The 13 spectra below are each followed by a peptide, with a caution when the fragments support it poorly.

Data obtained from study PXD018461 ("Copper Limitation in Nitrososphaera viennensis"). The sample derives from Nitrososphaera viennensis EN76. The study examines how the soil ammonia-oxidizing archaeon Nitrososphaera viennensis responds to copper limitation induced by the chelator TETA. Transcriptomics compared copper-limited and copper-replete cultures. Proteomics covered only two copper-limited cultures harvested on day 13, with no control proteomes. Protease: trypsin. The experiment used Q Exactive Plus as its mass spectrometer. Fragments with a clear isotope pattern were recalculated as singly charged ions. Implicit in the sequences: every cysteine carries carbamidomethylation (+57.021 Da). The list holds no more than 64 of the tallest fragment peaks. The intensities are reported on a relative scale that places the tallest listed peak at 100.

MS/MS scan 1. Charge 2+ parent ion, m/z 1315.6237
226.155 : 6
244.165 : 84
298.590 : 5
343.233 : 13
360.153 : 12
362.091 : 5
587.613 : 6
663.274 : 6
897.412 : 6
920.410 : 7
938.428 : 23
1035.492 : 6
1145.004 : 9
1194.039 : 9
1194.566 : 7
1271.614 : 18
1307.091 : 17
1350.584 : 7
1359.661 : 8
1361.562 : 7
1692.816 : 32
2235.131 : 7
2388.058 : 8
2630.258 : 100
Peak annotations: 244.165 is y2; 343.233 is y3; 1359.661 is y11; 1692.816 is y14; 938.428 is b8; 1035.492 is b9; 1271.614 is b11; 1194.039 is b20 2+; 226.155 is y2-H2O; 663.274 is b6-H2O; 920.410 is b8-H2O; 1307.091 is parent-NH3 2+; 360.153 is internal-PFD
Call: YGTPFDKEPVHGICFYFNDVPK
Certainty: low, 60%
Other possibilities: anything else [low, 40%]
Neutral mass: 2629.233 Da

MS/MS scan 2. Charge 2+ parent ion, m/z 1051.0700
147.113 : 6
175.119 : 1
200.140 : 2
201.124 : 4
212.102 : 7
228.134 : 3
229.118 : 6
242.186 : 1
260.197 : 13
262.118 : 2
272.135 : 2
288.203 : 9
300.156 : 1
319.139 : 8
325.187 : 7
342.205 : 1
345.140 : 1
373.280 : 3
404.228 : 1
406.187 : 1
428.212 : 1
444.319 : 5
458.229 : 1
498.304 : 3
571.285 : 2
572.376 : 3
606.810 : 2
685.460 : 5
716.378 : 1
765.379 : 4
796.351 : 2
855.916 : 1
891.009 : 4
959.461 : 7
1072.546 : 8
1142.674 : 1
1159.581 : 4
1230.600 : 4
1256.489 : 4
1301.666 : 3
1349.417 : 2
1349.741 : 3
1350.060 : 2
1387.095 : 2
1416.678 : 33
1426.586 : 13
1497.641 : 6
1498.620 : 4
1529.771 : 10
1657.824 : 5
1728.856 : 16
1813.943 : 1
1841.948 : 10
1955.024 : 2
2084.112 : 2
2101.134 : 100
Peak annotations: 147.113 is y1; 260.197 is y2; 373.280 is y3; 444.319 is y4; 572.376 is y5; 685.460 is y6; 1142.674 is y11; 272.135 is b2; 498.304 is b4; 716.378 is b6; 959.461 is b8; 1072.546 is b9; 1159.581 is b10; 1416.678 is b13; 1529.771 is b14; 765.379 is b14 2+; 1657.824 is b15; 1728.856 is b16; 1841.948 is b17; 1955.024 is b18; 242.186 is y2-H2O; 571.285 is b10-H2O 2+; 606.810 is b11-H2O 2+; 1813.943 is a17; 2101.134 is parent; 201.124 is internal-LS; 229.118 is internal-DL; 300.156 is internal-ADI; 342.205 is internal-DLL; 345.140 is internal-SAAD; 428.212 is internal-ADIQ
Call: RDLLSMQDLSAADIQAILK
Certainty: high, 99%
Calculated monoisotopic mass: 2100.1249 Da | Share of listed intensity explained: 74% | Organism: Nitrososphaera viennensis | Neutral mass: 2100.125 Da | Order not shown by the fragments: R1-D2, S5-M6, Q7-D8, A11-D13

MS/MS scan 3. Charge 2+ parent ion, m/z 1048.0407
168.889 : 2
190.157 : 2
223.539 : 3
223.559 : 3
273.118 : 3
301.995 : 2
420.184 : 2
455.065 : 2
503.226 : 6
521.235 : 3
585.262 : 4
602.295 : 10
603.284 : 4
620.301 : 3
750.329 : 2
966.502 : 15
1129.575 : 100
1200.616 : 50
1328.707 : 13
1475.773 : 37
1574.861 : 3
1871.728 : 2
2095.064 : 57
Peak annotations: 1129.575 is y12; 1200.616 is y13; 1328.707 is y14; 1475.773 is y15; 273.118 is b3; 420.184 is b4; 521.235 is b5; 620.301 is b6; 966.502 is b9; 503.226 is b5-H2O; 602.295 is b6-H2O; 2095.064 is parent
Call: TGNFTVFKAPAGIICTGGAGR
Certainty: fairly high, 90%
Calculated monoisotopic mass: 2094.0680 Da | Share of listed intensity explained: 91% | Organism: Nitrososphaera viennensis | Neutral mass: 2094.067 Da | Order not shown by the fragments: T1-N3, P10-R21

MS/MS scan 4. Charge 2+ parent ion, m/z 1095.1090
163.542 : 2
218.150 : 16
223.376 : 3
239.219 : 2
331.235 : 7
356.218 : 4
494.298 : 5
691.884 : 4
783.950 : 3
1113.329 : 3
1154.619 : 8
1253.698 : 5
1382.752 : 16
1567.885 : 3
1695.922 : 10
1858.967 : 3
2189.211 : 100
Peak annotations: 218.150 is y2; 331.235 is y3; 494.298 is y4; 356.218 is b3; 1154.619 is b10; 1253.698 is b11; 1382.752 is b12; 691.884 is b12 2+; 783.950 is b14 2+; 1695.922 is b15; 1858.967 is b16; 2189.211 is parent
Call: LLELATDRELVEIAEYIAK
Certainty: fairly high, 90%
Calculated monoisotopic mass: 2188.1991 Da | Share of listed intensity explained: 93% | Organism: Nitrososphaera viennensis | Neutral mass: 2188.203 Da | Order not shown by the fragments: L1-E3, L4-L10, I13-A14, A18-K19

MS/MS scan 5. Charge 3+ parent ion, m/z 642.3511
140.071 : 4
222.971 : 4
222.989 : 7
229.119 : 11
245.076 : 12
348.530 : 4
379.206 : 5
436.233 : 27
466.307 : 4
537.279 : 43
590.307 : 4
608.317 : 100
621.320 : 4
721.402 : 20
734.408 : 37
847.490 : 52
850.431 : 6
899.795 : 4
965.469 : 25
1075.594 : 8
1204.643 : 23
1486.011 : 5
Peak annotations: 379.206 is y3; 436.233 is y4; 537.279 is y5; 608.317 is y6; 721.402 is y7; 850.431 is y8; 965.469 is y9; 621.320 is b5; 734.408 is b6; 847.490 is b7; 1075.594 is b9; 1204.643 is b10; 590.307 is y6-H2O; 229.119 is internal-LD; 245.076 is internal-DE
Call: KYDTLLILDEIATGFGR
Certainty: high, 99%
Calculated monoisotopic mass: 1924.0306 Da | Share of listed intensity explained: 92% | Organism: Nitrososphaera viennensis | Neutral mass: 1924.031 Da | Order not shown by the fragments: K1-L5, F15-R17

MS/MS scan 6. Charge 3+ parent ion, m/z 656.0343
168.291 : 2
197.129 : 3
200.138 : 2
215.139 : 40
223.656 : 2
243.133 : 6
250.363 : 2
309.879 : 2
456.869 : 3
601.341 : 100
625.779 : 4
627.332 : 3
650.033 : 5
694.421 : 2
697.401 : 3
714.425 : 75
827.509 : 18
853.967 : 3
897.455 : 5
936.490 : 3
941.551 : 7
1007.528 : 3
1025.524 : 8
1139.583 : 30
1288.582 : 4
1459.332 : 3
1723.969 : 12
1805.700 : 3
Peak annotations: 601.341 is y6; 714.425 is y7; 827.509 is y8; 941.551 is y9; 1723.969 is y16; 243.133 is b2; 1139.583 is b10; 697.401 is y7-NH3; 853.967 is y16-NH3 2+; 936.490 is b8-H2O; 1007.528 is b9-H2O; 215.139 is a2; 650.033 is parent-H2O 3+
Call: EIVDRLNNANLLGGRSPK
Certainty: fairly high, 90%
Calculated monoisotopic mass: 1965.0756 Da | Share of listed intensity explained: 86% | Organism: Nitrososphaera viennensis | Neutral mass: 1965.081 Da | Order not shown by the fragments: E1-I2, V3-A9, G13-K18

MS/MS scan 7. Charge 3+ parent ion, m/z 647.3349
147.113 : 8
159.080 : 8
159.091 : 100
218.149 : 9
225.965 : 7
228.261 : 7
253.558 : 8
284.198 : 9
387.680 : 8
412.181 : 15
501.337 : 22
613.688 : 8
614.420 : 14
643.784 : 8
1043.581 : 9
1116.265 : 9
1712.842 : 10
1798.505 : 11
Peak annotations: 147.113 is y1; 218.149 is y2; 501.337 is y5; 614.420 is y6; 1043.581 is y9; 412.181 is internal-PQDA; 159.091 is immonium W
Call: ADLPQDAWDWQIGLLAK
Certainty: fairly high, 90%
Calculated monoisotopic mass: 1938.9840 Da | Share of listed intensity explained: 66% | Organism: Nitrososphaera viennensis | Neutral mass: 1938.983 Da | Order not shown by the fragments: A1-W8, D9-Q11, G13-L15

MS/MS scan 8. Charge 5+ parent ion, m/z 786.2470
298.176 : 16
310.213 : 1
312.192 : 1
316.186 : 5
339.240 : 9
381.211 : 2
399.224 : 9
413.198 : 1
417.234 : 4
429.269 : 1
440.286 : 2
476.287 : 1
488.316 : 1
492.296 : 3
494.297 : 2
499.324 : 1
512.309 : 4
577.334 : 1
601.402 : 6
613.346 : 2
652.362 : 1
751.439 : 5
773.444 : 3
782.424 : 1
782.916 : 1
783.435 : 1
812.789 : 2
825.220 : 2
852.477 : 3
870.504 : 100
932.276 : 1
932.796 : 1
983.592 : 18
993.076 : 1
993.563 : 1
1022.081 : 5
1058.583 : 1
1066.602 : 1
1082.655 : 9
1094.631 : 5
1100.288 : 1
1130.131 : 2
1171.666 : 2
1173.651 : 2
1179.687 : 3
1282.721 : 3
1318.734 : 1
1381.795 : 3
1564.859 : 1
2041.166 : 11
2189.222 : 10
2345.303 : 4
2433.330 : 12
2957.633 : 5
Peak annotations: 488.316 is y4; 601.402 is y5; 773.444 is y7; 870.504 is y8; 983.592 is y9; 492.296 is y9 2+; 1082.655 is y10; 2041.166 is y20; 1094.631 is y21 2+; 1130.131 is y22 2+; 1173.651 is y23 2+; 2433.330 is y24; 316.186 is b3; 417.234 is b4; 1282.721 is b12; 1381.795 is b13; 298.176 is b3-H2O; 399.224 is b4-H2O; 512.309 is b5-H2O; 310.213 is internal-VLP; 312.192 is internal-LTP; 339.240 is internal-PLK; 429.269 is internal-TLTL; 440.286 is internal-TPLK; 652.362 is internal-PLKPTD
Call: TTLTLTPLKPTDVLSSAFGGTTKDITGKVLPGDIISIR
Certainty: fairly high, 90%
Calculated monoisotopic mass: 3926.1980 Da | Share of listed intensity explained: 78% | Organism: Nitrososphaera viennensis | Neutral mass: 3926.199 Da | Order not shown by the fragments: T1-L3, L5-D12, G19-K28, G32-D33, I35-R38

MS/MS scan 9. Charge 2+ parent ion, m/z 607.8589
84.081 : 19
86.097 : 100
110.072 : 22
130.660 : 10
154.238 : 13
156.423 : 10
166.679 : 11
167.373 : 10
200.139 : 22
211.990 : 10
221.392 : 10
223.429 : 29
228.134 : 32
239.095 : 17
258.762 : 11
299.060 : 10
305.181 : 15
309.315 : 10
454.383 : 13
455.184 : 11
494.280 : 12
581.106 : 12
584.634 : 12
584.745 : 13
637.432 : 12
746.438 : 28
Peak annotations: 305.181 is y3; 746.438 is y7; 228.134 is b2; 200.139 is a2; 84.081 is immonium K-NH3; 86.097 is immonium L/I
Call: INAGIVKDVASK
Certainty: fairly high, 90%
Calculated monoisotopic mass: 1213.7030 Da | Share of listed intensity explained: 46% | Organism: Nitrososphaera viennensis | Neutral mass: 1213.703 Da | Order not shown by the fragments: I1-N2, A3-I5, V6-V9, A10-K12

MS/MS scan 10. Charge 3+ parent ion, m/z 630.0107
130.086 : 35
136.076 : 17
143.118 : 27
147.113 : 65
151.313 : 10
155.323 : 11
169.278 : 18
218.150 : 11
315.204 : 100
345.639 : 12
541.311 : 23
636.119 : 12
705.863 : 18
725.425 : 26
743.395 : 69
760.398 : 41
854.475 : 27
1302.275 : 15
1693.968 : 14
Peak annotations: 147.113 is y1; 218.150 is y2; 315.204 is y3; 743.395 is y7; 541.311 is b6; 725.425 is b8; 854.475 is b9; 130.086 is y1-NH3; 136.076 is immonium Y
Call: KGAQGVLAEYKDAIEPAK
Certainty: fairly high, 90%
Calculated monoisotopic mass: 1887.0102 Da | Share of listed intensity explained: 68% | Organism: Nitrososphaera viennensis | Neutral mass: 1887.010 Da | Order not shown by the fragments: K1-V6, L7-A8, Y10-K11, D12-E15

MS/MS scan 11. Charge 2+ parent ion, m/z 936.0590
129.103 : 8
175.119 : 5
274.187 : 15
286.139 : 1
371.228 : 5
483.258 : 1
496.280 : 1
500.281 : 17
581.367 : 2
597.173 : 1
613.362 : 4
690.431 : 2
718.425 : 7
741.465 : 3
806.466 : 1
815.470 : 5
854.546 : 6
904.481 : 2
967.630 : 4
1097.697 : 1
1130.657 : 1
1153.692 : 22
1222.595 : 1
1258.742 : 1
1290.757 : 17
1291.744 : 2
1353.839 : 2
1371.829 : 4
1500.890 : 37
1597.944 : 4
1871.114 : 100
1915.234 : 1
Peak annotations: 175.119 is y1; 274.187 is y2; 500.281 is y4; 613.362 is y5; 741.465 is y6; 854.546 is y7; 967.630 is y8; 1153.692 is y10; 1290.757 is y11; 1500.890 is y13; 815.470 is y14 2+; 371.228 is b3; 581.367 is b5; 718.425 is b6; 904.481 is b8; 1130.657 is b10; 1258.742 is b11; 1371.829 is b12; 1597.944 is b14; 483.258 is y4-NH3; 806.466 is y14-H2O 2+; 1353.839 is b12-H2O; 690.431 is a6; 1871.114 is parent
Call: LKEPIHGELLKIPEVR
Certainty: high, 98%
Calculated monoisotopic mass: 1870.1040 Da | Share of listed intensity explained: 94% | Organism: Nitrososphaera viennensis | Neutral mass: 1870.103 Da | Order not shown by the fragments: L1-K2, P4-I5, G7-E8, P13-E14

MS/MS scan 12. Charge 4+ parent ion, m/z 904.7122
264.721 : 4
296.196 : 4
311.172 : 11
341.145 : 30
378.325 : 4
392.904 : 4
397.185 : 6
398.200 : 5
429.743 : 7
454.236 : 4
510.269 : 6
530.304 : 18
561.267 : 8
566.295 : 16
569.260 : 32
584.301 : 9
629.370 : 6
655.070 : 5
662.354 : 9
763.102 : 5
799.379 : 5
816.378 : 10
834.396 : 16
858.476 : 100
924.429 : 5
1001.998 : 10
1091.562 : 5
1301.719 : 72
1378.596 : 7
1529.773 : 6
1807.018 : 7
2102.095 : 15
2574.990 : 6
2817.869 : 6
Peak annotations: 662.354 is y6; 858.476 is y8; 429.743 is y8 2+; 561.267 is b5; 834.396 is b8; 296.196 is internal-PVV; 311.172 is internal-PNV; 341.145 is internal-PDQ; 398.200 is internal-PNVS; 569.260 is internal-PDQID; 584.301 is internal-PNVSSV
Call: SYPNVSSVPDQIDIVDVFRPSDDVLPVVMDAVK
Certainty: low, 60%
Other possibilities: anything else [low, 40%]
Neutral mass: 3614.820 Da

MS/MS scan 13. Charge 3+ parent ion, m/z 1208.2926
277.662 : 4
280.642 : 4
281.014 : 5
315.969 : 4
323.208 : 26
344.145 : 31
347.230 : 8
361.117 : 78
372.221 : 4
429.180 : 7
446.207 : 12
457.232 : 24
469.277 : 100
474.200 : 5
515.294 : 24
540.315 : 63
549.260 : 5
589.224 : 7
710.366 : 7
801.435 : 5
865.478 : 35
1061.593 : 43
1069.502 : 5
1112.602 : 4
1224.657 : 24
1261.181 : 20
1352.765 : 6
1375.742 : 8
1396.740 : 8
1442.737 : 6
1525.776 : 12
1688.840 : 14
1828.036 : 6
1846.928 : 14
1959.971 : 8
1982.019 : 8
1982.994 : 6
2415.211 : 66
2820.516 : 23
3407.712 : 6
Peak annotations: 372.221 is y3; 469.277 is y4; 540.315 is y5; 865.478 is y8; 1061.593 is y10; 1224.657 is y11; 1352.765 is y12; 1261.181 is y24 2+; 2820.516 is y27; 361.117 is b3; 474.200 is b4; 589.224 is b5; 446.207 is a4; 323.208 is internal-PPK; 344.145 is internal-DID
Call: MNDIDTLADLGQLQIGSTGDVIKYPVPLDAPPKQ
Certainty: fairly high, 90%
Calculated monoisotopic mass: 3621.8600 Da | Share of listed intensity explained: 64% | Organism: Nitrososphaera viennensis | Neutral mass: 3621.856 Da | Order not shown by the fragments: M1-D3, T6-L7, A8-L10, G11-I22, P25-V26, P27-D29, P32-Q34